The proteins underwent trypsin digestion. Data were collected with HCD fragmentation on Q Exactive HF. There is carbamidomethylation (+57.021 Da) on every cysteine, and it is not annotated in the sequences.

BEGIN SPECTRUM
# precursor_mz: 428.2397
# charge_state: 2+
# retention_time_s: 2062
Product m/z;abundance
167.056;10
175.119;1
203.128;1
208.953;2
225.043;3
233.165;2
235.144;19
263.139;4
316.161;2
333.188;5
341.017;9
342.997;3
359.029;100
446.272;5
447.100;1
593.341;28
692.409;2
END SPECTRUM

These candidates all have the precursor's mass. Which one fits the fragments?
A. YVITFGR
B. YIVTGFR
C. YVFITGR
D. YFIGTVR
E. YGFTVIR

Candidate C. A count of matched b and y ions gives 4 for A, 2 for B, 6 for C, 2 for D and 2 for E.

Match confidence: almost certain, 99%
Annotation: y5 = 593.34; a2 = 235.14; y4 = 446.27; y3 = 333.19; b2 = 263.14; y6 = 692.41; y3-NH3 = 316.16; y1 = 175.12